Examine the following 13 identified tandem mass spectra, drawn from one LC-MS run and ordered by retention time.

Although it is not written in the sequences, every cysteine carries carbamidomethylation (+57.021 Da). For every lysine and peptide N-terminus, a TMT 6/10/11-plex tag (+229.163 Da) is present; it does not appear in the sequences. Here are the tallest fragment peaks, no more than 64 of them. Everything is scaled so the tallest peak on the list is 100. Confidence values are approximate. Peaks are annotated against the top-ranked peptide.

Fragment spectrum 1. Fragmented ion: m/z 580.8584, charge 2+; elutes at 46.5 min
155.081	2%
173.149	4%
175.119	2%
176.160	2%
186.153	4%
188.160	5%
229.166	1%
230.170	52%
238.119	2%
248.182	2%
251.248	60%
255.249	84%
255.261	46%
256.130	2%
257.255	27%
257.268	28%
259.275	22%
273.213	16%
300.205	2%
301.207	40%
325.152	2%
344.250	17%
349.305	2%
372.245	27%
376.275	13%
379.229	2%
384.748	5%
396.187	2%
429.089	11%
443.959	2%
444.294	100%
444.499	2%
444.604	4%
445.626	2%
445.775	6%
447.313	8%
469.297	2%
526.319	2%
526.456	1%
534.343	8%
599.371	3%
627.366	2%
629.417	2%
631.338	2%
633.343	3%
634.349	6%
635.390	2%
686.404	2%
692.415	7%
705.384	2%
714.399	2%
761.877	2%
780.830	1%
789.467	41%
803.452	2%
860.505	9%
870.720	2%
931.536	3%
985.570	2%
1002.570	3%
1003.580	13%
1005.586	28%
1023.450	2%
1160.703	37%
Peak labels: y1+ at 376.275; y2+ at 447.313; y3+ at 534.343; y4+ at 635.390; y5+ at 692.415; y6+ at 789.467; y7+ at 860.505; b1+ at 301.207; b2+ at 372.245; b3+ at 469.297; b4+ at 526.319; b5+ at 627.366; b6+ at 714.399; a1+ at 273.213; a2+ at 344.250; a5+ at 599.371; a6+ at 686.404; parent+ at 1160.703; internal PGT-H2O at 238.119; internal PGT at 256.130; cleaved tag at 230.170
Possible peptides:
#1 AAPGTSAK, 0.99
Order not fixed by the main ion series: none

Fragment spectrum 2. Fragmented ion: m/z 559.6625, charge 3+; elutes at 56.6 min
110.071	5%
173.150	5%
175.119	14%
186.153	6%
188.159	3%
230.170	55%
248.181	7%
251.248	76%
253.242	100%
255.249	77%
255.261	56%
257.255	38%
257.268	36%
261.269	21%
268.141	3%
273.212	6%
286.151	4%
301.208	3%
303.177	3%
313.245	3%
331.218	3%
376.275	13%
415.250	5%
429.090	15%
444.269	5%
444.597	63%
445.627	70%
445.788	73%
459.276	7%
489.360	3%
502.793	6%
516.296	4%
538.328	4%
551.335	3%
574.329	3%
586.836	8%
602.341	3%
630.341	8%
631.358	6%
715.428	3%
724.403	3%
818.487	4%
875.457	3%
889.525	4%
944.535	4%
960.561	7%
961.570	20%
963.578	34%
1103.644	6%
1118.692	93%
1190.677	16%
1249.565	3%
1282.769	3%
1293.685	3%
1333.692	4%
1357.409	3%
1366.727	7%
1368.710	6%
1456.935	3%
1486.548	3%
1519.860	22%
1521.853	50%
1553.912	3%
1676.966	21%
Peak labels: y1+ at 175.119; y2+ at 303.177; y5+ at 574.329; y8+ at 875.457; b1+ at 331.218; b4++ at 459.276; b5++ at 502.793; b6+ at 1103.644; b7+ at 1190.677; b8++ at 631.358; y2-NH3+ at 286.151; b7-H2O++ at 586.836; parent+ at 1676.966; cleaved tag at 230.170
Possible peptides:
#1 TNKDSVSAIQR, 0.90
Order not fixed by the main ion series: N2-K3

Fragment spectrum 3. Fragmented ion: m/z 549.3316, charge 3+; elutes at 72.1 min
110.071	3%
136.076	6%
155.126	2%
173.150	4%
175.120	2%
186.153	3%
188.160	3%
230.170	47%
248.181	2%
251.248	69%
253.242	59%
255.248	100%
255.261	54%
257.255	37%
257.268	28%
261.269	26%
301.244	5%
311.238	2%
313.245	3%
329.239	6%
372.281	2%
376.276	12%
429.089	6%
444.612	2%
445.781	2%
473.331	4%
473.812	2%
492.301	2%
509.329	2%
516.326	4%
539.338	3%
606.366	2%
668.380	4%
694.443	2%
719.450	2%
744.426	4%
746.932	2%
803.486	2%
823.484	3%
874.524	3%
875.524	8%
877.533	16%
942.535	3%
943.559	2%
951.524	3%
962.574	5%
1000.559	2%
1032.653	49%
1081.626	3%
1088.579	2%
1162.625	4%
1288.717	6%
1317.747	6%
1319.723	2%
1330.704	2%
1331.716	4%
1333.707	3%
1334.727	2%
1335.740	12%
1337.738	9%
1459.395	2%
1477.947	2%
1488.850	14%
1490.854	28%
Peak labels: y1+ at 376.276; y2+ at 539.338; y3+ at 668.380; y6+ at 1317.747; b1+ at 329.239; b2+ at 492.301; a1+ at 301.244; Imm-Y at 136.076; cleaved tag at 230.170
Possible peptides:
#1 VYKEEYK, 0.90
Order not fixed by the main ion series: K3-E4

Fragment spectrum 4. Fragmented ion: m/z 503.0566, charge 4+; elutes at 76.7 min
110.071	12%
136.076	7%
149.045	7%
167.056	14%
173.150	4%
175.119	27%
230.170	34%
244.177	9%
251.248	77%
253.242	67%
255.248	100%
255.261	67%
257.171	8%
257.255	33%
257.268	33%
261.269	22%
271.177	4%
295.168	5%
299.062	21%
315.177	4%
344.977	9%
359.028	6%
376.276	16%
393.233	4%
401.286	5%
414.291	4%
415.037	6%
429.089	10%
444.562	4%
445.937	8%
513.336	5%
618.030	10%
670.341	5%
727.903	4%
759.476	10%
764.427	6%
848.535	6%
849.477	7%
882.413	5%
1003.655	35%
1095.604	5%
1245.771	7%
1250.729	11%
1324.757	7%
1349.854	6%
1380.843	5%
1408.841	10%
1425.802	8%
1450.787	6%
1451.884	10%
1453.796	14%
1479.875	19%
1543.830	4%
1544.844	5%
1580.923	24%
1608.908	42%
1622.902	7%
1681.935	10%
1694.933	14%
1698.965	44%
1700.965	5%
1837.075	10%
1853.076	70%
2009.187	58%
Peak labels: y1+ at 175.119; y3+ at 401.286; y6+ at 764.427; y8+ at 1250.729; b3+ at 759.476; b5+ at 1245.771; b6+ at 1408.841; b7+ at 1479.875; b8+ at 1608.908; y2-NH3+ at 271.177; a6+ at 1380.843; a7+ at 1451.884; a8+ at 1580.923; parent+ at 2009.187; Imm-Y at 136.076; cleaved tag at 230.170
Possible peptides:
#1 GKDKEYAEIIR, 0.90
Order not fixed by the main ion series: G1-D3, K4-E5

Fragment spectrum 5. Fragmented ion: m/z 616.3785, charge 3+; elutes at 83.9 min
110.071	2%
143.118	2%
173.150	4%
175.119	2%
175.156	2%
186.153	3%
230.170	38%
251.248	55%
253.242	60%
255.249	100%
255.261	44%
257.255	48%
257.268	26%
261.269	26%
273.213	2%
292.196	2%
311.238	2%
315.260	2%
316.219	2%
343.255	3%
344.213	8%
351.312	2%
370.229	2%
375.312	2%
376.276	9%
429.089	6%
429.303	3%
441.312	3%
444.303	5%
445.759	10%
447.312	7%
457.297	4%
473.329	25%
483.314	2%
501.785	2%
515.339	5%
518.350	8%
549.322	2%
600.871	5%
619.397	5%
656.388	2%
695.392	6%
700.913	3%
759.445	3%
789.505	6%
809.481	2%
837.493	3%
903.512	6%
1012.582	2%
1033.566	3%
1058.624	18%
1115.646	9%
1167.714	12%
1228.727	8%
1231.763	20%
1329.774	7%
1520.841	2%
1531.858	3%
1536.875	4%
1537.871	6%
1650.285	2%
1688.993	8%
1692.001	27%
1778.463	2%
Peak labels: y1+ at 376.276; y2+ at 447.312; y3+ at 518.350; y4+ at 619.397; y6+ at 789.505; y8+ at 1033.566; b1+ at 344.213; b2+ at 457.297; b5+ at 1058.624; b6+ at 1115.646; b7+ at 1228.727; b8+ at 1329.774; b9++ at 700.913; b6-H2O++ at 549.322; b8-H2O++ at 656.388; a1+ at 316.219; a2+ at 429.303; cleaved tag at 230.170
Possible peptides:
#1 NLKEDGLTAAK, 0.90
Order not fixed by the main ion series: E4-D5

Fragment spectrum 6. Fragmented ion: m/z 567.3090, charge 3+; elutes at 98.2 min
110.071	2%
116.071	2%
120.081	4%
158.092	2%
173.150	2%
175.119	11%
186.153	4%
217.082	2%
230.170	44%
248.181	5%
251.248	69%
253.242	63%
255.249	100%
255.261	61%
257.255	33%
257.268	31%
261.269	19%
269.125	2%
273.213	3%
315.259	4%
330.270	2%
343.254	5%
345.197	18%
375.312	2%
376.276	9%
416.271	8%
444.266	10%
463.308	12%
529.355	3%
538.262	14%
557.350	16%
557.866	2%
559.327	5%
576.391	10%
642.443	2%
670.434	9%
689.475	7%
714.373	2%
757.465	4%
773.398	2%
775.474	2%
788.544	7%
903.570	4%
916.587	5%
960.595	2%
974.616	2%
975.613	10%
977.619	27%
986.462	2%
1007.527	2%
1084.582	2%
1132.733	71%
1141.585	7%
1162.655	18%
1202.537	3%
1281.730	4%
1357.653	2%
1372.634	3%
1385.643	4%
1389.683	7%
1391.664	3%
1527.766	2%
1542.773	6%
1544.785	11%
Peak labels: y1+ at 175.119; y4+ at 538.262; y7+ at 1141.585; y9+ at 1357.653; b1+ at 343.254; b3+ at 559.327; b4+ at 916.587; b6+ at 1162.655; y1-NH3+ at 158.092; a1+ at 315.259; Imm-F at 120.081; cleaved tag at 230.170
Possible peptides:
#1 LTDKMDFSER, 0.90
Order not fixed by the main ion series: T2-D3, M5-D6, F7-E9

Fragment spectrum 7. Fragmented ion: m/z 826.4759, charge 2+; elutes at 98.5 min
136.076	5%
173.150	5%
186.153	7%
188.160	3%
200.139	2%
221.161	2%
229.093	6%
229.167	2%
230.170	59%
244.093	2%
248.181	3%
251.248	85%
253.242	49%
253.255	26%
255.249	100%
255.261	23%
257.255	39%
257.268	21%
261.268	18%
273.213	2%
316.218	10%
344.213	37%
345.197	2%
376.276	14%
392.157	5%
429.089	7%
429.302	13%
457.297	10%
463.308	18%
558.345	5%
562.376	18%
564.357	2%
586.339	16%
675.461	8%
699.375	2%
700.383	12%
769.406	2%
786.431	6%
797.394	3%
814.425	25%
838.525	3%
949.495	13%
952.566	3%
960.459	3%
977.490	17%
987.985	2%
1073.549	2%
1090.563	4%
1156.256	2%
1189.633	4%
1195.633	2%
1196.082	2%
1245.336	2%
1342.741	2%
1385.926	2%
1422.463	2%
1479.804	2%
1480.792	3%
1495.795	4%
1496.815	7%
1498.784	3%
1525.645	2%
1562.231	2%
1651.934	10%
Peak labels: y1+ at 376.276; y2+ at 463.308; y3+ at 562.376; y4+ at 675.461; y5+ at 838.525; y6+ at 952.566; b1+ at 344.213; b2+ at 457.297; b3+ at 586.339; b4+ at 700.383; b5+ at 814.425; b6+ at 977.490; b7+ at 1090.563; b8+ at 1189.633; b5-NH3+ at 797.394; b6-NH3+ at 960.459; b7-NH3+ at 1073.549; a1+ at 316.218; a2+ at 429.302; a3+ at 558.345; a5+ at 786.431; a6+ at 949.495; parent+ at 1651.934; internal NNY at 392.157; Imm-Y at 136.076; cleaved tag at 230.170
Possible peptides:
#1 NIENNYIVSK, 0.99
Order not fixed by the main ion series: none

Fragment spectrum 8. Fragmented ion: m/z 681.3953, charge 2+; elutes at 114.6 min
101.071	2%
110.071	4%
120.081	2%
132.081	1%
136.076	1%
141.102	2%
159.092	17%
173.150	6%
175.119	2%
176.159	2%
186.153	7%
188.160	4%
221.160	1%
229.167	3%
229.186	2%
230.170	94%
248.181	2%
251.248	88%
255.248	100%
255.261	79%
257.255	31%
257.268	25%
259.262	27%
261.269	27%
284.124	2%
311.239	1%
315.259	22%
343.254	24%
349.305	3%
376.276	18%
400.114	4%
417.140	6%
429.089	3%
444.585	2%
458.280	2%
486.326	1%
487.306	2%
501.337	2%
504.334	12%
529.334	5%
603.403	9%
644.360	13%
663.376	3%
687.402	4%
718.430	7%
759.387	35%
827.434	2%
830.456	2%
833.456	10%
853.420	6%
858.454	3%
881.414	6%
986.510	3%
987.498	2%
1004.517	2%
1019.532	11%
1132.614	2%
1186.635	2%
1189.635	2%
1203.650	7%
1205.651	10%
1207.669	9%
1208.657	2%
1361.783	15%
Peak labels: y1+ at 376.276; y2+ at 504.334; y3+ at 603.403; y4+ at 718.430; y5+ at 833.456; y6+ at 1019.532; b1+ at 343.254; b2+ at 529.334; b3+ at 644.360; b4+ at 759.387; b5+ at 858.454; b6+ at 986.510; y2-H2O+ at 486.326; y2-NH3+ at 487.306; a1+ at 315.259; a2+ at 501.337; a5+ at 830.456; parent+ at 1361.783; internal WDD at 417.140; Imm-Q at 101.071; Imm-W at 159.092; cleaved tag at 230.170
Possible peptides:
#1 LWDDVQK, 0.99
Order not fixed by the main ion series: none

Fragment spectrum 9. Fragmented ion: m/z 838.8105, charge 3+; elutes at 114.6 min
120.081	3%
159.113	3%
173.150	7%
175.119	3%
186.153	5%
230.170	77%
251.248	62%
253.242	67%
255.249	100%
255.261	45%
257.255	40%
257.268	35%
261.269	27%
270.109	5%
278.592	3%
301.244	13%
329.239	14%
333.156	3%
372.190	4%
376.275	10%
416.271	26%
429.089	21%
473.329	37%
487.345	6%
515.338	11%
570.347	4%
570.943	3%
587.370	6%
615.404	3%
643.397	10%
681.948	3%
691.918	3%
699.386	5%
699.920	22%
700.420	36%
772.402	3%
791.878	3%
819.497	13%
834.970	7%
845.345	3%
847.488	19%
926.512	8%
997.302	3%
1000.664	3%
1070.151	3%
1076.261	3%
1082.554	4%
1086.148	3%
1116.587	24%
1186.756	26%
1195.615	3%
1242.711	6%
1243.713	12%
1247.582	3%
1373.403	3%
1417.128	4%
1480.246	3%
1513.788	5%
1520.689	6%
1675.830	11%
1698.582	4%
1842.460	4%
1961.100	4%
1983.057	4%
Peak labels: y1+ at 376.275; y2+ at 473.329; y3+ at 587.370; y6+ at 1186.756; y8++ at 699.920; b1+ at 329.239; b2+ at 416.271; b3+ at 515.338; b4+ at 643.397; b5+ at 700.420; b6+ at 847.488; b9+ at 1116.587; y3-NH3+ at 570.347; y14-NH3+ at 1983.057; a1+ at 301.244; a3+ at 487.345; a4+ at 615.404; a6+ at 819.497; internal PGD at 270.109; internal QGF at 333.156; internal SVQG at 372.190; internal PDKE at 699.386; internal PDKELN at 926.512; Imm-F at 120.081; cleaved tag at 230.170
Possible peptides:
#1 VSVQGFPGDPDKELNPK, 0.99
Order not fixed by the main ion series: P7-D9, P10-D11, K12-L14

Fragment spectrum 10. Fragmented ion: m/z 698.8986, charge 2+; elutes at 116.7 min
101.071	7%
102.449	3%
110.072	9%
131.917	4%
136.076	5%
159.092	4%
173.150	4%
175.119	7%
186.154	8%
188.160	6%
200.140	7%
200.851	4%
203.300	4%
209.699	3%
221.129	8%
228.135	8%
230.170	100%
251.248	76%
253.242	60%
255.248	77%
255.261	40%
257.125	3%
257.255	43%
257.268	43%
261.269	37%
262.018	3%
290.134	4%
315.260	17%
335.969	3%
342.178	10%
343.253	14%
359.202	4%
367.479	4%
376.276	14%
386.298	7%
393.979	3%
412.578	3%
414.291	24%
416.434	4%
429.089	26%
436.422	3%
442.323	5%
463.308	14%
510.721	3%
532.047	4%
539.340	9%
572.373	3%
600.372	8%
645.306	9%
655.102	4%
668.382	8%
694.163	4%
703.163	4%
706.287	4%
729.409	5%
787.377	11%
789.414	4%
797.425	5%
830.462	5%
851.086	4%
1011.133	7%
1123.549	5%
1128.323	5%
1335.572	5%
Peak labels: y1+ at 376.276; y2+ at 539.340; y3+ at 668.382; y4+ at 797.425; b1+ at 343.253; b2+ at 414.291; b3+ at 600.372; b4+ at 729.409; a1+ at 315.260; a2+ at 386.298; a3+ at 572.373; Imm-Y at 136.076; Imm-W at 159.092; cleaved tag at 230.170
Possible peptides:
#1 IAWEEYK, 0.90
Order not fixed by the main ion series: none

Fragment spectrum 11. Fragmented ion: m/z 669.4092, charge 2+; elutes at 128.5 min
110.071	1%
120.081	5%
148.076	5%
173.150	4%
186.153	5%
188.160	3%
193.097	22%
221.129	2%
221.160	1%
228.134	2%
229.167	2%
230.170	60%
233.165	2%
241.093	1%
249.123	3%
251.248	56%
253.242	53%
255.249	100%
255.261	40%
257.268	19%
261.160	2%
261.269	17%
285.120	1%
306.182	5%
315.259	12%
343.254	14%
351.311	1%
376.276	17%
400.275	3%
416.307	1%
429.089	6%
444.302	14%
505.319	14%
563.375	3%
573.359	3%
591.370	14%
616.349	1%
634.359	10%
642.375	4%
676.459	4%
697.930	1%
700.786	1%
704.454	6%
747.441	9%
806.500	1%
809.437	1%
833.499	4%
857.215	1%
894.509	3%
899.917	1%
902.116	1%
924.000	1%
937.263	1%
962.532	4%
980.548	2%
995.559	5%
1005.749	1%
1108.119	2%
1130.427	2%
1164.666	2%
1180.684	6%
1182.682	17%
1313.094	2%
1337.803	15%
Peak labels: y1+ at 376.276; y2+ at 505.319; y3+ at 634.359; y4+ at 747.441; y5+ at 894.509; y6+ at 995.559; b1+ at 343.254; b2+ at 444.302; b3+ at 591.370; b4+ at 704.454; b5+ at 833.499; b6+ at 962.532; y3-H2O+ at 616.349; b3-H2O+ at 573.359; a1+ at 315.259; a2+ at 416.307; a3+ at 563.375; a4+ at 676.459; parent+ at 1337.803; Imm-F at 120.081; cleaved tag at 230.170
Possible peptides:
#1 LTFLEEK, 0.99
Order not fixed by the main ion series: none

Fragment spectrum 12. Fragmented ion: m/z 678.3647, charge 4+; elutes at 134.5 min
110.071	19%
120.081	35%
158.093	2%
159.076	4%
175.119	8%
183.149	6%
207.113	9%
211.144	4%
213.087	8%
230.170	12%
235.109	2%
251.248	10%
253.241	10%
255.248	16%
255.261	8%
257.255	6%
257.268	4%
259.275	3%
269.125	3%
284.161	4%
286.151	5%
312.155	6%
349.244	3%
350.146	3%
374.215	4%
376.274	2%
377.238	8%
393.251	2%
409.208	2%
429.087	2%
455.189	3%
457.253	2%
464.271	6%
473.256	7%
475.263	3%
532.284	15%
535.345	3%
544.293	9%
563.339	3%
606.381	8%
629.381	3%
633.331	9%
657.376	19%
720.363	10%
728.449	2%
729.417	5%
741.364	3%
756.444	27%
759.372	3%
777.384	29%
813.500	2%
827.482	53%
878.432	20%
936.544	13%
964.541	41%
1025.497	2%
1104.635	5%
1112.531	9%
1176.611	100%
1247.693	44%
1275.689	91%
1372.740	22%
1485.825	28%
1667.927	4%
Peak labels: y1+ at 175.119; y3+ at 374.215; y4+ at 475.263; y5+ at 532.284; y6+ at 633.331; y7+ at 720.363; y8+ at 777.384; y9+ at 878.432; y10+ at 1025.497; y11+ at 1112.531; b3+ at 473.256; b4+ at 544.293; b5+ at 657.376; b6+ at 756.444; b7+ at 827.482; b8+ at 964.541; b10+ at 1176.611; b11+ at 1275.689; b12+ at 1372.740; b13+ at 1485.825; y1-NH3+ at 158.093; y2-NH3+ at 286.151; y4-H2O+ at 457.253; y8-H2O+ at 759.372; b15-H2O+ at 1667.927; a5+ at 629.381; a6+ at 728.449; a8+ at 936.544; a11+ at 1247.693; internal TG at 159.076; internal PL-CO at 183.149; internal SF-CO at 207.113; internal PL at 211.144; internal PD at 213.087; internal SF at 235.109; internal PDV at 312.155; internal HPD at 350.146; internal PDVP at 409.208; Imm-H at 110.071; Imm-F at 120.081; cleaved tag at 230.170
Possible peptides:
#1 AGDALVAHPDVPLISFTGSTGTAQR, 0.99
Order not fixed by the main ion series: A1-D3, P9-D10, A23-Q24

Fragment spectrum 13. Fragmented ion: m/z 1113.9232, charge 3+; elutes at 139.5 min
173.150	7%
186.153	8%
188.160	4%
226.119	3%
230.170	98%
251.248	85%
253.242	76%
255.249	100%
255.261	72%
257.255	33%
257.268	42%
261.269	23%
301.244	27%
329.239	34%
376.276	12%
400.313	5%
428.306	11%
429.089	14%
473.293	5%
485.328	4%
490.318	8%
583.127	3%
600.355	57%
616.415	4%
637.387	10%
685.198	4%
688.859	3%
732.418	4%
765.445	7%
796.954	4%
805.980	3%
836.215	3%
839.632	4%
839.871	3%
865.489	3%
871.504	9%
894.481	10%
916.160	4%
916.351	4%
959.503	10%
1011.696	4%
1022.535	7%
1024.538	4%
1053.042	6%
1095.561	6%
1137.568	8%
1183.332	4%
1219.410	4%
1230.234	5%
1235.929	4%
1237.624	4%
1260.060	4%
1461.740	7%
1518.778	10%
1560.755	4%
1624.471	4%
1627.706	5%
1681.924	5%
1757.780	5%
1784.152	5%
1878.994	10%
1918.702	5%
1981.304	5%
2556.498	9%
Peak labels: y1+ at 376.276; y2+ at 490.318; y3+ at 637.387; y4+ at 765.445; y5+ at 894.481; y6+ at 1022.535; y7+ at 1137.568; y10+ at 1461.740; y11+ at 1518.778; b1+ at 329.239; b2+ at 428.306; b3+ at 485.328; b4+ at 600.355; b7+ at 959.503; b9++ at 732.418; b13+ at 1878.994; y2-NH3+ at 473.293; a1+ at 301.244; a2+ at 400.313; cleaved tag at 230.170
Possible peptides:
#1 VVGDPFDFKTEQGPQVDQEQFNK, 0.99
Order not fixed by the main ion series: P5-D7, F8-K9, T10-Q12, P14-V16

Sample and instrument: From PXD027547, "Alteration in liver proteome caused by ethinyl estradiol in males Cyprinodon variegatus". Species sampled: Cyprinodon variegatus. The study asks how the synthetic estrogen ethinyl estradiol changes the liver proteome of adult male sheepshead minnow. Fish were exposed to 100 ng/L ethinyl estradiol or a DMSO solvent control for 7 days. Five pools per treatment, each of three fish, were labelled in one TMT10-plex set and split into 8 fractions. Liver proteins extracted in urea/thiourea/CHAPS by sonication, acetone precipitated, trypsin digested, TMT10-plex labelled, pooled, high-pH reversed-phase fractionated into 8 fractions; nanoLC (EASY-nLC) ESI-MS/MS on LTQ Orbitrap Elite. Digest: trypsin. Acquisition instrument: LTQ Orbitrap Elite.